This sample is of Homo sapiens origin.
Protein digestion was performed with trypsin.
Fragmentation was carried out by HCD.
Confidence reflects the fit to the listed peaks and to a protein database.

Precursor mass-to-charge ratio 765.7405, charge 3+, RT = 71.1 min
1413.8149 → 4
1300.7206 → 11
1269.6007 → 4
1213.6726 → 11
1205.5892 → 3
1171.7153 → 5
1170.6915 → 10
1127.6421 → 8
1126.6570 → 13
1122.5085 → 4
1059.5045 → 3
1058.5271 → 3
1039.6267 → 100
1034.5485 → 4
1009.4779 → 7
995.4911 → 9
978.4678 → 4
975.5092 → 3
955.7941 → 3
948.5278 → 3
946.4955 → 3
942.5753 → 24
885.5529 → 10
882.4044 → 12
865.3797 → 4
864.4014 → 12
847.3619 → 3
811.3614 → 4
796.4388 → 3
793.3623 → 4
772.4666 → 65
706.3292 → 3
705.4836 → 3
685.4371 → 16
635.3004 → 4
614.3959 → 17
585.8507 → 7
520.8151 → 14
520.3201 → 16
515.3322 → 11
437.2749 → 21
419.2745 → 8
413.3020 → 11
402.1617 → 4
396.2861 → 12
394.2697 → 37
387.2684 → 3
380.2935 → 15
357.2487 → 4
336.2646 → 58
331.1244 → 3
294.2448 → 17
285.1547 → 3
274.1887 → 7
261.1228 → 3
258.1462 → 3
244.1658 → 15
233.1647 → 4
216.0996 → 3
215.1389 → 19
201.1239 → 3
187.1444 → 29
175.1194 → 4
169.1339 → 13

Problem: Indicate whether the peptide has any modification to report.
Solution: None.

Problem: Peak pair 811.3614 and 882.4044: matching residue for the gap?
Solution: The gap amounts to 71.0430; the matching residue is alanine (A) at residue mass 71.0371.

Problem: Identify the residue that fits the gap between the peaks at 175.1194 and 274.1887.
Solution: The distance between the peaks is 99.0693, which fits the residue mass of valine (V), 99.0684.

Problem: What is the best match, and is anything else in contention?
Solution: TLYSTNMALSSSPGISAVQLVR, almost certain, 99%

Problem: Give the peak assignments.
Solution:
- y1, 175.1194
- y2, 274.1887
- y3, 387.2684
- y4, 515.3322
- y5, 614.3959
- y6, 685.4371
- y7, 772.4666
- y8, 885.5529
- y9, 942.5753
- y10, 1039.6267
- y10++, 520.3201
- y11, 1126.6570
- y12, 1213.6726
- y13, 1300.7206
- y14, 1413.8149
- b2, 215.1389
- b7, 811.3614
- b8, 882.4044
- b9, 995.4911
- b7-H2O, 793.3623
- b8-H2O, 864.4014
- b8-NH3, 865.3797
- b9-NH3, 978.4678
- a2, 187.1444
- int LS, 201.1239
- int TN, 216.0996
- int GIS, 258.1462

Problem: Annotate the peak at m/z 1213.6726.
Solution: At m/z 1213.6726 the ion is y12, which denotes the last 12 residues (SSPGISAVQLVR), charge 1+.

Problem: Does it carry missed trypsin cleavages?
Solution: The peptide contains none.